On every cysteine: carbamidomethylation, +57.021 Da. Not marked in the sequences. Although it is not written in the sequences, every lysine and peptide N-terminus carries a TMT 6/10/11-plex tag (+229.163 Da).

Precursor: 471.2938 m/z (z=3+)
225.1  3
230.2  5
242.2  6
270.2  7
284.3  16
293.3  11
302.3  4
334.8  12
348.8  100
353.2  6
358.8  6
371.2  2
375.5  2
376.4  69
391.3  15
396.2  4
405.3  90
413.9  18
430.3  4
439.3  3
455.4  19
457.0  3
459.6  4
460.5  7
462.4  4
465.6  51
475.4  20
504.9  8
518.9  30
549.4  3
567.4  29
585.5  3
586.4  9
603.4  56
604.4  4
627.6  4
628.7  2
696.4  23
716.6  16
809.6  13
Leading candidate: ISHELQVK
Confidence: 99%
PTMs: only the fixed ones
Formula: C58[13C]8H112N14[15N]2O17
Calculated monoisotopic mass: 1410.8600 Da
Error: -0.3 ppm
Share of listed intensity explained: 79%
Protein: Centromere protein F (CENPF, P49454)
Residues: 86-93
Measured neutral mass: 1410.860 Da
Order not shown by the fragments: I1-S2
Fragment annotation:
225.1  3 <none>
230.2  5 <none>
242.2  6 <none>
270.2  7 <none>
284.3  16 <b3^2>
293.3  11 <none>
302.3  4 <y3^2>
334.8  12 <none>
348.8  100 <b4^2>
353.2  6 <none>
358.8  6 <y4^2>
371.2  2 <none>
375.5  2 <none>
376.4  69 <y1>
391.3  15 <none>
396.2  4 <none>
405.3  90 <b5^2>
413.9  18 <none>
430.3  4 <b2>
439.3  3 <none>
455.4  19 <none>
457.0  3 <none>
459.6  4 <none>
460.5  7 <none>
462.4  4 <none>
465.6  51 <precursor-H2O^3>
475.4  20 <y2>
504.9  8 <none>
518.9  30 <b7^2>
549.4  3 <b3-H2O>
567.4  29 <b3>
585.5  3 <y3-H2O>
586.4  9 <y3-NH3>
603.4  56 <y3>
604.4  4 <y3 iso1>
627.6  4 <none>
628.7  2 <none>
696.4  23 <b4>
716.6  16 <y4>
809.6  13 <b5>

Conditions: Source species: Homo sapiens. Experimental condition: run type: fraction series; strain: Jurkat; material: cells; health: T-cell acute lymphoblastic leukemia cell line; time: 4 hours; tmt channels: vehicle (DMSO) x3, ALV1 1 µM, ALV2 1 µM; fraction: 17. Digestion enzyme: trypsin. Precursors were fragmented using CID; instrument: Orbitrap Fusion Lumos. MS2 resolution: low (0.5 m/z tolerance).